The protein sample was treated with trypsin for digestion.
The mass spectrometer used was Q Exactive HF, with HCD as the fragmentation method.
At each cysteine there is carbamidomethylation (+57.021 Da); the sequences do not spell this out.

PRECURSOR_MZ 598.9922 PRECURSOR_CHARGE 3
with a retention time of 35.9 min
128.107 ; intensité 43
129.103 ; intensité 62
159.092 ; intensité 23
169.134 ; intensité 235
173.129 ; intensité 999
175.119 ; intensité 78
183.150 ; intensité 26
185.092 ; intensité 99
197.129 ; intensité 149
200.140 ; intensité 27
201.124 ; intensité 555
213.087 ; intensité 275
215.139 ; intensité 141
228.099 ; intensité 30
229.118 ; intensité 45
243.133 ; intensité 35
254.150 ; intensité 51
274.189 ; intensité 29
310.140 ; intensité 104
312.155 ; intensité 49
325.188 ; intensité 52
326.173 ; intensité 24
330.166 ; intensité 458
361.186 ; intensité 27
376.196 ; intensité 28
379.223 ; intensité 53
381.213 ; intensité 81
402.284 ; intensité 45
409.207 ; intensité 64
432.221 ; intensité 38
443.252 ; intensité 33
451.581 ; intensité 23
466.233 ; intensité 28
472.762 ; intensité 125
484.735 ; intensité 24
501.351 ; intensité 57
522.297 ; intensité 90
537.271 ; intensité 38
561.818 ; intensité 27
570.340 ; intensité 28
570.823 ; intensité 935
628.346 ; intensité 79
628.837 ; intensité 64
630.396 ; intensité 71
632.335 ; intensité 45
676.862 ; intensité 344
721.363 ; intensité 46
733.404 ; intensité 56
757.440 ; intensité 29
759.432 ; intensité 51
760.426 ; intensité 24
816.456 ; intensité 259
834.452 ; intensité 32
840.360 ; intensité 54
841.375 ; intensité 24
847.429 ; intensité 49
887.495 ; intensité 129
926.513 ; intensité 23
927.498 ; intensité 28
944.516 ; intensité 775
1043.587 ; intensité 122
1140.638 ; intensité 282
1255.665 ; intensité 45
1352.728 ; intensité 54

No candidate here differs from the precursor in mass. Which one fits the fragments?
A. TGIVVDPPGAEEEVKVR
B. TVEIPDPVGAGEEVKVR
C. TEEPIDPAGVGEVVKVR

B. Matched b and y ions: 6 for A, 21 for B and 4 for C.

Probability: 0.99
What each peak is: 175.119 [y1]; 274.189 [y2]; 402.284 [y3]; 501.351 [y4]; 630.396 [y5]; 759.432 [y6]; 816.456 [y7]; 887.495 [y8]; 944.516 [y9]; 472.762 [y9²⁺]; 1043.587 [y10]; 522.297 [y10²⁺]; 1140.638 [y11]; 570.823 [y11²⁺]; 1255.665 [y12]; 1352.728 [y13]; 676.862 [y13²⁺]; 733.404 [y14²⁺]; 201.124 [b2]; 330.166 [b3]; 443.252 [b4]; 926.513 [y9-H2O]; 927.498 [y9-NH3]; 561.818 [y11-H2O²⁺]; 312.155 [b3-H2O]; 173.129 [a2]; 169.134 [int PV-CO]; 185.092 [int PD-CO]; 197.129 [int PV]; 213.087 [int PD]; 215.139 [int EI-CO]; 229.118 [int VE]; 243.133 [int EI]; 254.150 [int PVG]; 310.140 [int PDP]; 325.188 [int PVGA]; 326.173 [int IPD]; 409.207 [int PDPV]; 466.233 [int PDPVG]; 537.271 [int PDPVGA]